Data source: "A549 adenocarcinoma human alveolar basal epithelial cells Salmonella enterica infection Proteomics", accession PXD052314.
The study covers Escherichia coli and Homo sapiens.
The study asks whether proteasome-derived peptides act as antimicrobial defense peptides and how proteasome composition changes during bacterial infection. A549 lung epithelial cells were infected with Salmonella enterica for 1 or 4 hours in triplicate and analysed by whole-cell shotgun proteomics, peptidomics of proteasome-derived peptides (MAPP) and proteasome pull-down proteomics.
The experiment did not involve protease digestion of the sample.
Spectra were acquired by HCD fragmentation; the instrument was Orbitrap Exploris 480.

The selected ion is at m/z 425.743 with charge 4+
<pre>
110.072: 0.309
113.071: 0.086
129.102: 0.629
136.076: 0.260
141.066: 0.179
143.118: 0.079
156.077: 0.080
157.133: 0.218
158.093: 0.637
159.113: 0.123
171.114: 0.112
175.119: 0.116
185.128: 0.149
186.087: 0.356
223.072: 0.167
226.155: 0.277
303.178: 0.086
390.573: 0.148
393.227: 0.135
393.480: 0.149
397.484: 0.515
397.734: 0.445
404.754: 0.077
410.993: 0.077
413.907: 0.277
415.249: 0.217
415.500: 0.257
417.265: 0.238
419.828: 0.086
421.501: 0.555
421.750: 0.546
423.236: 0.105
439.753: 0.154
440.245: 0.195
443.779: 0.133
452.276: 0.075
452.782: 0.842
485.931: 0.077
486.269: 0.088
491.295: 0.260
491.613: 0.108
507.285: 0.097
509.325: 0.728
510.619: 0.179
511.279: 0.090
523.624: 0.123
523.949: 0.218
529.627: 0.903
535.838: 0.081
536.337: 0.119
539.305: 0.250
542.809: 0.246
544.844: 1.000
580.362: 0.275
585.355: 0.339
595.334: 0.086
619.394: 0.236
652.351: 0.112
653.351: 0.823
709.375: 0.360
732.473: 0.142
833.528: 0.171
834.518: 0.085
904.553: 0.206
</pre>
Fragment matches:
- y1, 175.119
- y2, 303.178
- y4, 539.305
- y5, 653.351
- y7(2+), 439.753
- y12(3+), 491.613
- y13(3+), 510.619
- y14(3+), 529.627
- b2, 171.114
- b6, 595.334
- y1-17, 158.093
- a2, 143.118
- immonium H, 110.072
Hits: {"LGGPNRLNPKNVHQR": "99%"}
Modifications: none
Elemental formula: C72H122N28O20
Monoisotopic mass: 1698.9390 Da
Intensity explained: 23%
Cleavages seen: 9 of 14
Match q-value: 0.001
From protein: Enhancer of mRNA-decapping protein 3 (EDC3, Q96F86)
Position in protein: 320-334
Species: Homo sapiens
Observed mass: 1698.943 Da